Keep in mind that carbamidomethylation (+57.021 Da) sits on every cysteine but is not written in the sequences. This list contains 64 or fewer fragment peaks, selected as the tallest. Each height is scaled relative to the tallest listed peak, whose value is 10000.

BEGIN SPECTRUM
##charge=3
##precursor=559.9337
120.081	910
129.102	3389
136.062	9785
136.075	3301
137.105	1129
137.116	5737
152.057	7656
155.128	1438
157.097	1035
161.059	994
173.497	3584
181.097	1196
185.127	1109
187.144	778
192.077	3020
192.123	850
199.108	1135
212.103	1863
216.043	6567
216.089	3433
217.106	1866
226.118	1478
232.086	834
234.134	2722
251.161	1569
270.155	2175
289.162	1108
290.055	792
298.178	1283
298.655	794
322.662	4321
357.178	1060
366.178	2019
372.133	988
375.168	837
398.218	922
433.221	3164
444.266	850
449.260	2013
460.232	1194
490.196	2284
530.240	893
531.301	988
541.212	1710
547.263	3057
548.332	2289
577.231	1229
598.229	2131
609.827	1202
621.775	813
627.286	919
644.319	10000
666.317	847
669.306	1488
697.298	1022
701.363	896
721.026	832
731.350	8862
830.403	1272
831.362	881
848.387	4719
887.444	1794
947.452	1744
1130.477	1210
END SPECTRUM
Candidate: NK[Label:13C(6)15N(2)]PTVY[Phospho]GVSPNYDK[Label:13C(6)15N(2)]
Posterior probability: 0.99
Theoretical neutral mass: 1676.7782 Da; Precursor mass error: +0.6 ppm; Matched intensity: 63%; Bond coverage: 11 of 13; Organism: Homo sapiens; Measured neutral mass: 1676.779 Da
Ions assigned: [(155.128, "y1"), (270.155, "y2"), (433.221, "y3"), (547.263, "y4"), (644.319, "y5"), (322.662, "y5^2"), (731.350, "y6"), (366.178, "y6^2"), (887.444, "y8"), (1130.477, "y9"), (251.161, "b2"), (449.260, "b4"), (548.332, "b5"), (848.387, "b7"), (947.452, "b8"), (137.116, "y1-H2O"), (530.240, "y4-NH3"), (627.286, "y5-NH3"), (357.178, "y6-H2O^2"), (234.134, "b2-NH3"), (531.301, "b5-NH3"), (831.362, "b7-NH3"), (129.102, "internal GV-CO"), (157.097, "internal GV"), (181.097, "internal PT-H2O"), (199.108, "internal PT"), (212.103, "internal PN"), (298.178, "internal PTV"), (375.168, "internal PNY"), (490.196, "internal PNYD"), (541.212, "internal PTVY[Phospho]"), (598.229, "internal PTVY[Phospho]G"), (697.298, "internal PTVY[Phospho]GV"), (136.075, "imm Y"), (216.043, "imm Y(ph)")]

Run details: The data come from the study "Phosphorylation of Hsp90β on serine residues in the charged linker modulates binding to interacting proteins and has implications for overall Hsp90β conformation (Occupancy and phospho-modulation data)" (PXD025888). Taxonomy: Homo sapiens. The experiment used Orbitrap Fusion as its mass spectrometer.